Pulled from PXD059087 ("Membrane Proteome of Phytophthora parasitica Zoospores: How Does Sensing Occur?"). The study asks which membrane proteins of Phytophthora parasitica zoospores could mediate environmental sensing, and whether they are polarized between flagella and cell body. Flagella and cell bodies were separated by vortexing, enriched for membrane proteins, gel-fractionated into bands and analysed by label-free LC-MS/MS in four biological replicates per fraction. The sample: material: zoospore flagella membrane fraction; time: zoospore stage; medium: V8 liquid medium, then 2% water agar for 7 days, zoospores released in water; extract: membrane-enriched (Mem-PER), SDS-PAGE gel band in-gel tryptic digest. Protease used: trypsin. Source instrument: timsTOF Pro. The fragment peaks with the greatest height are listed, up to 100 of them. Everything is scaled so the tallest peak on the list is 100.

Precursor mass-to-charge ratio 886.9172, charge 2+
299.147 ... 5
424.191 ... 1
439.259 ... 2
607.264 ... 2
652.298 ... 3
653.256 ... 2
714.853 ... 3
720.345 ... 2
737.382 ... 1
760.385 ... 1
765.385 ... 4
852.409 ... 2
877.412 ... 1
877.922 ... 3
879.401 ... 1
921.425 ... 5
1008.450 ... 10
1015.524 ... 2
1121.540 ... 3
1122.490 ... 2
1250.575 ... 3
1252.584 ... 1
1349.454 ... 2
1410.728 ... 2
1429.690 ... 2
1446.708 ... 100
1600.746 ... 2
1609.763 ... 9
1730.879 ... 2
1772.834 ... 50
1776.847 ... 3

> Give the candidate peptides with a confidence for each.
1. YYPVEISSNLSDEEK [99%]

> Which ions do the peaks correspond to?
y5 at 607.264; y6 at 720.345; y8 at 921.425; y9 at 1008.450; y10 at 1121.540; y11 at 1250.575; y13 at 1446.708; y14 at 1609.763; b3 at 424.191; b5 at 652.298; b6 at 765.385; b7 at 852.409; y13-17 at 1429.690; y13-18(2+) at 714.853; parent-18(2+) at 877.922; parent at 1772.834; int PVEI at 439.259

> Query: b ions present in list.
b3, b5, b6 and b7.

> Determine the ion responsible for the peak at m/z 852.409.
Peak m/z 852.409 -> b7: the first 7 residues (YYPVEIS), charge 1+.